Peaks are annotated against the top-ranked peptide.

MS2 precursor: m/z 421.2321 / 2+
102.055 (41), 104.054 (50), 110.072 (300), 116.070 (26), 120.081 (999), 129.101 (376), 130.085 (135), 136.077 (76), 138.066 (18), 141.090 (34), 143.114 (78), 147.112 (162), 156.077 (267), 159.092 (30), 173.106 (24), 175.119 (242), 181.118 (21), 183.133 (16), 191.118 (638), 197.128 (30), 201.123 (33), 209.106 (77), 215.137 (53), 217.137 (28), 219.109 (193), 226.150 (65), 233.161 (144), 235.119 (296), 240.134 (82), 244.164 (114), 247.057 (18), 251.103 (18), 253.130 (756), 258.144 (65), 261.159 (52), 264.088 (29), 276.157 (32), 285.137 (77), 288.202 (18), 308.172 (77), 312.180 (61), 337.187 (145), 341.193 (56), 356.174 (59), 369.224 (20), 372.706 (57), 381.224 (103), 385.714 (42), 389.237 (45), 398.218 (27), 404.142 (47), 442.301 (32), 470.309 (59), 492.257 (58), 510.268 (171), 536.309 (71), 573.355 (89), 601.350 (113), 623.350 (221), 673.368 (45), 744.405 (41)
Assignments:
imm. E 102.055
imm. H 110.072
imm. F 120.081
y1-H2O 138.066
y1 156.077
a2 191.118
y2-H2O 235.119
int. EK-H2O 240.134
y2 253.130
int. EK 258.144
int. FL 261.159
y5²⁺ 312.180
y3 381.224
y6²⁺ 385.714
y4-H2O 492.257
y4 510.268
y5 623.350
Best hit: AFLEKPH, very strong
Modified residues: none
Calculated monoisotopic mass: 840.4494 Da
Intensity explained: 57%
Organism: Gallus gallus
Neutral mass: 840.450 Da
Stretches of unproven order: none

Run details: The sample was sourced from Gallus gallus. The study asks how chicken astrovirus infection, linked to white chick syndrome, changes the spleen proteome. Twenty-one-day-old specific-pathogen-free White Leghorn chickens were orally infected with the virus or given PBS, and spleens taken 4 days later were compared by label-free quantitative proteomics and integrated with earlier RNA-seq data. Sample conditions: strain: specific-pathogen-free White Leghorn; material: spleen; time: 4 days post-infection. The protease here was trypsin. Spectra were acquired on Q Exactive.